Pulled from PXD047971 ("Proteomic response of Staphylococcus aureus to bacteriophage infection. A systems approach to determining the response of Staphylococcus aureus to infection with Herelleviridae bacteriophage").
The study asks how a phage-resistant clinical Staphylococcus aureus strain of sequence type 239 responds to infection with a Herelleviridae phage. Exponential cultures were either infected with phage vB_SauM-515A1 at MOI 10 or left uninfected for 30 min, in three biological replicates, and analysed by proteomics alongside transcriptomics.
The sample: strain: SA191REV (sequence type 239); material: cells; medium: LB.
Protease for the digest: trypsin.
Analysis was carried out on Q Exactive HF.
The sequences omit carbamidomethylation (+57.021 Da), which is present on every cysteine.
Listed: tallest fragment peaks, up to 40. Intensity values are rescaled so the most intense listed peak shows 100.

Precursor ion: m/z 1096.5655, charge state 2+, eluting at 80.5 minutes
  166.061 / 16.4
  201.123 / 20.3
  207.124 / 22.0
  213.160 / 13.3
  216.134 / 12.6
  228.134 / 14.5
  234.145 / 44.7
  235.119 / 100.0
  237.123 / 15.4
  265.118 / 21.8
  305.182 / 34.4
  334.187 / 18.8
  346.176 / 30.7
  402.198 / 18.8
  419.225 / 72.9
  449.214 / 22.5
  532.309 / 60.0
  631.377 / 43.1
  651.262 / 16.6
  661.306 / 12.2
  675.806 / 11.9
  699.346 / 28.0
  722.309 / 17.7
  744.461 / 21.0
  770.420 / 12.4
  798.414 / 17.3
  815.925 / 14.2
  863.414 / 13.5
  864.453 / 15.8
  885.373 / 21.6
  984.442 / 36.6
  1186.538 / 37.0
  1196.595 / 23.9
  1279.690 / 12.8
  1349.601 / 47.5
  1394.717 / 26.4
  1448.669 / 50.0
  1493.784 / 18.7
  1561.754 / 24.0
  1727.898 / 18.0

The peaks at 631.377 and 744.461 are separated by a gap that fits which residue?
The observed gap, 113.084, agrees with the residue mass of leucine or isoleucine (L/I), 113.084.

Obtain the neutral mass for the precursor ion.
Mass (neutral) 2191.116 Da, computed as (m/z − 1.00728) × 2.

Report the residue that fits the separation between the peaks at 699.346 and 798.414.
Peak-to-peak difference 99.068; matches valine (V), residue mass 99.068.

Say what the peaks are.
234.145	y2 +SK
305.182	y3 +A
419.225	y4 +N
532.309	y5 +I
631.377	y6 +V
744.461	y7 +I
1279.690	y12
1394.717	y13 +D
1493.784	y14 +V
815.925	y15++ +H
1727.898	y16 +P
864.453	y16++
201.123	b2 +VT
699.346	b6
798.414	b7 +V
1186.538	b11
1349.601	b12 +Y
1448.669	b13 +V
1561.754	b14 +I
216.134	y2-H2O
402.198	y4-NH3
346.176	b3-H2O
770.420	a7
207.124	int. PH-CO
213.160	int. VI
228.134	int. IN
235.119	int. PH
237.123	int. TY-CO
265.118	int. TY
334.187	int. PHV
449.214	int. PHVD

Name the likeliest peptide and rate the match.
VTYTPHVDTGDYVIVINASK
ID confidence: high

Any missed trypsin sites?
There are none.